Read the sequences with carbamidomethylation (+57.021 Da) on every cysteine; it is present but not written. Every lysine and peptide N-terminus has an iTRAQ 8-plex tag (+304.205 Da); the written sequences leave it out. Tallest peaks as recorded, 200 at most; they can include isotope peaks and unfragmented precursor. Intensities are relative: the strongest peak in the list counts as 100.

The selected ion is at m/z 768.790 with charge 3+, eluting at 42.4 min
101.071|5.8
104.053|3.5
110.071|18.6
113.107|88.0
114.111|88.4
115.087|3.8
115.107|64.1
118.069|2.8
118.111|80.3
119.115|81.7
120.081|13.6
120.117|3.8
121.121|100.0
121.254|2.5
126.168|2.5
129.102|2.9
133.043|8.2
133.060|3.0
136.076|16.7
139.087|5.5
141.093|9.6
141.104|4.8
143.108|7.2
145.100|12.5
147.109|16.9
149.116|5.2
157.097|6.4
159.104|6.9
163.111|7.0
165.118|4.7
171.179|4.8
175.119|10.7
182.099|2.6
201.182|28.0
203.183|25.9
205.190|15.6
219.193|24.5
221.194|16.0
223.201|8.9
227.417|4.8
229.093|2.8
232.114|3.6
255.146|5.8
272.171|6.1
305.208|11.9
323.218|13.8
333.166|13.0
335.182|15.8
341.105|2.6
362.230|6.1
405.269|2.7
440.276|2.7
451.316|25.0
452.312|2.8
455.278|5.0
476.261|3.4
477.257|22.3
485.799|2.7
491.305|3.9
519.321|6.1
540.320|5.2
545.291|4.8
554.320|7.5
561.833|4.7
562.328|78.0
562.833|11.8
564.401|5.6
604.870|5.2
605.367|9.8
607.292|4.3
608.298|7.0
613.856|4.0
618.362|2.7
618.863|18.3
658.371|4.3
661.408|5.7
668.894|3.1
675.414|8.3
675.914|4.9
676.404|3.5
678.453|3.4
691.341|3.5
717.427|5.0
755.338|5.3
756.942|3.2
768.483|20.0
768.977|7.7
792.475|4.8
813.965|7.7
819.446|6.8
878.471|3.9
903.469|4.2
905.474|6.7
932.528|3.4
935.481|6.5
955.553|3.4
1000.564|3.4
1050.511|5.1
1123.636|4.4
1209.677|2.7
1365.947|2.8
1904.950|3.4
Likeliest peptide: GDKVDILYNNIK - 99%
Formula: C83[13C]21H174N25[15N]3O29 | Theoretical neutral mass: 2303.3617 Da | Bond coverage: 10 of 11 | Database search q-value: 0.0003 | Precursor neutral mass: 2303.348 Da | Residues whose order the peaks leave open: V4-D5
Annotation:
| m/z | ion |
|---|---|
| 113.11 | reporter |
| 114.11 | reporter |
| 115.11 | reporter |
| 118.11 | reporter |
| 119.12 | reporter |
| 120.12 | reporter |
| 121.12 | reporter |
| 136.08 | immonium Y |
| 305.21 | cleaved tag |
| 362.23 | b1 |
| 451.32 | y1 |
| 455.28 | b3(2+) |
| 477.26 | b2 |
| 562.33 | b5(2+) |
| 562.83 | b5(2+)+i |
| 564.40 | y2 |
| 618.86 | b6(2+) |
| 661.41 | y3-NH3 |
| 675.41 | b7(2+) |
| 675.91 | b7(2+)+i |
| 678.45 | y3 |
| 756.94 | b8(2+) |
| 792.48 | y4 |
| 813.97 | b9(2+) |
| 955.55 | y5 |
| 1123.64 | b5 |

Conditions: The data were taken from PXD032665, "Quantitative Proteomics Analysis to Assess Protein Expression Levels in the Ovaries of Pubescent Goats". Sample organism: Capra hircus. The sample: strain: Anhui white goat; material: ovary; itraq mix: prepubertal and pubertal ovaries. Digestion was done with trypsin. The peptides were measured on Q Exactive HF.